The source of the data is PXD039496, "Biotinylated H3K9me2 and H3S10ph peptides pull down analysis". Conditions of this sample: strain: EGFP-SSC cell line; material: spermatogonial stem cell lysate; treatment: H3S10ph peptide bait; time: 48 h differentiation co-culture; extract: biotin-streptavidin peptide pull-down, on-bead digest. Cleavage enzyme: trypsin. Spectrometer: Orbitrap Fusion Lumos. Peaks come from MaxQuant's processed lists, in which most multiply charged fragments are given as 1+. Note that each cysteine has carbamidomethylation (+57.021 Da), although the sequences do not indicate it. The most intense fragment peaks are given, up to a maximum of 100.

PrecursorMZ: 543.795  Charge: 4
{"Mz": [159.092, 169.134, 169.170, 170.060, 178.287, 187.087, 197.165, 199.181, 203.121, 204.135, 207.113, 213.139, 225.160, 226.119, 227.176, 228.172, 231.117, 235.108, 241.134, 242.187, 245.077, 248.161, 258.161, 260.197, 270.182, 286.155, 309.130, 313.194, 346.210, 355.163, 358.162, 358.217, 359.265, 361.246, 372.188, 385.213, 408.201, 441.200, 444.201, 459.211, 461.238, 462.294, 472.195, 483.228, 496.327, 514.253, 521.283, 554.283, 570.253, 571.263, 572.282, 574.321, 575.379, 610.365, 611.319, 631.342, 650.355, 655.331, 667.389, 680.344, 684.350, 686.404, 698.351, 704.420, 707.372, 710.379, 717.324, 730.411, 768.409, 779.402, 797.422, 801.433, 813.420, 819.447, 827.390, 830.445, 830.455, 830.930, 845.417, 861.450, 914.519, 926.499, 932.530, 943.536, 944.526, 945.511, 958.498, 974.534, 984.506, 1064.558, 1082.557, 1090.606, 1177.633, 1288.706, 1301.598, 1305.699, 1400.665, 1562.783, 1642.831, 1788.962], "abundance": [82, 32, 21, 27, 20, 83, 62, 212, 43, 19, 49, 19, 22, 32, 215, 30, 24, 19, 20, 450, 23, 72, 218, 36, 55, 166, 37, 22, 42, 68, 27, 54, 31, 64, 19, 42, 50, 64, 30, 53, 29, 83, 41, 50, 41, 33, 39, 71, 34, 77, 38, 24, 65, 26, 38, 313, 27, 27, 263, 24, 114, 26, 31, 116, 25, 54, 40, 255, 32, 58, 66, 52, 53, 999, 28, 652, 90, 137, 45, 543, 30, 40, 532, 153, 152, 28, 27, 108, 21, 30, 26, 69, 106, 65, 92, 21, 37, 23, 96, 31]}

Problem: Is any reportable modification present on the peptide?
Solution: No reportable modification.

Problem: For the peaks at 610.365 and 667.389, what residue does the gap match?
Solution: The residue matching the gap of 57.024 is glycine (G), residue mass 57.021.

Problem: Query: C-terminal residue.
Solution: The residue is lysine (K).

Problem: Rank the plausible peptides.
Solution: VWVKPGAEQSFLYGNHVLK, probability 0.99

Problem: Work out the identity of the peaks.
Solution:
mz,ion
260.197,y2
359.265,y3
496.327,y4
830.455,y7
943.536,y8
1090.606,y9
1177.633,y10
1305.699,y11
286.155,b2
610.365,b5
667.389,b6
1082.557,b10
1562.783,b14
242.187,y2-H2O
813.420,y7-NH3
926.499,y8-NH3
1642.831,y15-NH3
248.161,b4-H2O^2+
650.355,b6-NH3
1064.558,b10-H2O
258.161,a2
159.092,imm W

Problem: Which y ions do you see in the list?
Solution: y2, y3, y4, y7, y8, y9, y10 and y11.

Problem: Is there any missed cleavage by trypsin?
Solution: No missed sites.

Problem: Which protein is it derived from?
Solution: 60S ribosome subunit biogenesis protein NIP7 homolog (Nip7, Q9CXK8), residues 97 to 115.

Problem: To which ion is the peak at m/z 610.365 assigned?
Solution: m/z 610.365 is b5: the first 5 residues (VWVKP), charge 1+.